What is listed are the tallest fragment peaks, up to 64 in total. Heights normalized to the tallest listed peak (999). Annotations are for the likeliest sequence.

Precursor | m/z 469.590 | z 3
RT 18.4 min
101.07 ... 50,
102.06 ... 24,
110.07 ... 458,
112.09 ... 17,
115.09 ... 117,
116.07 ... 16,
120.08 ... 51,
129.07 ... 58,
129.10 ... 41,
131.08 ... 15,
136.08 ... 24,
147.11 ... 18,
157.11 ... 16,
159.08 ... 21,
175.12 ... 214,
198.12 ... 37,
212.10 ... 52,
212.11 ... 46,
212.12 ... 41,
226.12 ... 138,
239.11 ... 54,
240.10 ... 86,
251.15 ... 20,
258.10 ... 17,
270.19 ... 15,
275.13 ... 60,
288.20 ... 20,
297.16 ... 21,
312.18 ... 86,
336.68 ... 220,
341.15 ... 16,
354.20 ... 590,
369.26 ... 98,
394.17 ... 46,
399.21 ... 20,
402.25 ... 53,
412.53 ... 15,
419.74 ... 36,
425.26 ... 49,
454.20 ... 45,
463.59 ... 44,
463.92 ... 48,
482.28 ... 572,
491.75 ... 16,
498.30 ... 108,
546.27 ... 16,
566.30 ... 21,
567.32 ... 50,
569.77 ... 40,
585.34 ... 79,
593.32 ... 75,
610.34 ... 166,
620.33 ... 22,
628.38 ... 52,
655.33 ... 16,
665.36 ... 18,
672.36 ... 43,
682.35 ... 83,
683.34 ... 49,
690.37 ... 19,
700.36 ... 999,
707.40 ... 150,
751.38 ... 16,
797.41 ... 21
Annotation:
101.07: imm Q
102.06: imm E
110.07: imm H
112.09: imm R-NH3
157.11: y_1-H2O
175.12: y_1
198.12: internal PQ-CO
226.12: internal PQ
251.15: internal LH
270.19: b_2
297.16: y_5-NH3++
312.18: y_2
341.15: internal DPQ
354.20: y_6++
369.26: b_3
399.21: b_7++
425.26: y_3
463.59: parent-H2O+++
463.92: parent-NH3+++
482.28: y_4
491.75: b_9++
498.30: b_4
567.32: b_5-H2O
585.34: b_5
593.32: y_5-NH3
610.34: y_5
682.35: b_6-H2O
683.34: b_6-NH3
690.37: y_6-NH3
700.36: b_6
707.40: y_6
797.41: b_7
ID: RLVESDPQGLHR [secure]
Calculated monoisotopic mass: 1405.7426 Da
Cleavages seen: 10 of 11
Source protein: Tetratricopeptide repeat protein 31 (TTC31, Q49AM3)
Residues: 51-62
Taxon: Homo sapiens
Measured neutral mass: 1405.748 Da
Stretches of unproven order: R1-L2

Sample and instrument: Sample species: Homo sapiens. Experimental condition: strain: U2OS; material: cells; method: Q Exactive HF; fraction: F3. enzyme=trypsin. The fragments were produced by HCD.